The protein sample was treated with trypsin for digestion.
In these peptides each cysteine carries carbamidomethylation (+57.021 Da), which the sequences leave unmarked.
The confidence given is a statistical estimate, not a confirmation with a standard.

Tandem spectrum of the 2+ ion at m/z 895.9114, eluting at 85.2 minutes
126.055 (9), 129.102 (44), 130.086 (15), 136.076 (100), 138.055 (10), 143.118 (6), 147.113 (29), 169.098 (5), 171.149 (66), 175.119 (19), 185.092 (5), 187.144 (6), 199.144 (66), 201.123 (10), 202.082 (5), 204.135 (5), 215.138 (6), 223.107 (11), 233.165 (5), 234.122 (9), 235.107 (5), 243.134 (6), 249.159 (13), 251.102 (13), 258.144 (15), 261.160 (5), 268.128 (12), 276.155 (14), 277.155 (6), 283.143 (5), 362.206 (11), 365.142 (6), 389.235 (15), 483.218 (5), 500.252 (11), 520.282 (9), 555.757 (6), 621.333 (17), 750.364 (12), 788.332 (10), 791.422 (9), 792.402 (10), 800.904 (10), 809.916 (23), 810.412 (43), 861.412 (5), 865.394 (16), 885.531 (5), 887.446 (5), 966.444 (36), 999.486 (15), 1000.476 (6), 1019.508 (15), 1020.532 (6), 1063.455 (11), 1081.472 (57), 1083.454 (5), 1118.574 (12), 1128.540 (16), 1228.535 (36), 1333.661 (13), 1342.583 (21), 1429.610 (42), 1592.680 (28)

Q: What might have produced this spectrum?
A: VVYSNFDTDETMLEK
P(correct): 99%

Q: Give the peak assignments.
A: {"136.076": "Imm-Y", "199.144": "b2", "171.149": "a2", "1081.472": "y9", "129.102": "y1-H2O", "1429.610": "y12", "1228.535": "y10", "966.444": "y8", "147.113": "y1", "1592.680": "y13", "1342.583": "y11", "621.333": "y5", "865.394": "y7", "389.235": "y3", "258.144": "y2-H2O", "130.086": "y1-NH3", "276.155": "y2", "251.102": "internal YS", "750.364": "y6", "1063.455": "y9-H2O", "362.206": "b3", "223.107": "internal YS-CO", "788.332": "y13-NH3++", "520.282": "y4", "243.134": "internal LE", "365.142": "internal YSN", "215.138": "internal LE-CO", "202.082": "internal SN"}